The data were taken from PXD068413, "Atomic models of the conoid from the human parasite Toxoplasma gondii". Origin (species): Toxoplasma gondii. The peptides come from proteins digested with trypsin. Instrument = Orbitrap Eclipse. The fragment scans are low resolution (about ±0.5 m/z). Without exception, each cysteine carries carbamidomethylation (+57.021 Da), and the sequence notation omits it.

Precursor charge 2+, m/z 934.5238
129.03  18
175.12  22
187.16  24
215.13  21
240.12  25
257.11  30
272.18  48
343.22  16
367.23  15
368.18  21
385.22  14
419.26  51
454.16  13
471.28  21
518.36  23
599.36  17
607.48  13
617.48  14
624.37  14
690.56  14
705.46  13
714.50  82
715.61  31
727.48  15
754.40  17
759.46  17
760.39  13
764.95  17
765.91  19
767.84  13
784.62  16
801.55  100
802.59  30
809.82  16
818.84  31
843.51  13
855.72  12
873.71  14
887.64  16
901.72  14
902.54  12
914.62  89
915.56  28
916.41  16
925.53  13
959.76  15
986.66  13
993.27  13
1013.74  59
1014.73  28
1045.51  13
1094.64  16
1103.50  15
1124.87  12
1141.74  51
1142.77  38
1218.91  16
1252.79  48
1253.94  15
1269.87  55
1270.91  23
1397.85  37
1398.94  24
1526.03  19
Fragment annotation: 175.12 = y1, 187.16 = a2, 215.13 = b2, 272.18 = y2, 343.22 = b3, 419.26 = y3, 471.28 = b4, 518.36 = y4, 599.36 = b5, 617.48 = y5, 690.56 = y12-H2O^2, 714.50 = y6, 715.61 = y6 iso1, 727.48 = b6, 801.55 = y7, 802.59 = y7 iso1, 914.62 = y8, 915.56 = y8 iso1, 925.53 = p-H2O^2, 1013.74 = y9, 1014.73 = y9 iso1, 1141.74 = y10, 1142.77 = y10 iso1, 1252.79 = y11-NH3, 1253.94 = y11-NH3 iso1, 1269.87 = y11, 1270.91 = y11 iso1, 1397.85 = y12, 1398.94 = y12 iso1, 1526.03 = y13
Candidates, best first:
* TLQQQQQVLSPVVFPR (prob. 99%)
Modified residues: none
Cleavages seen: 14 of 15
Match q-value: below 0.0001
Species: Toxoplasma gondii
Neutral mass: 1867.033 Da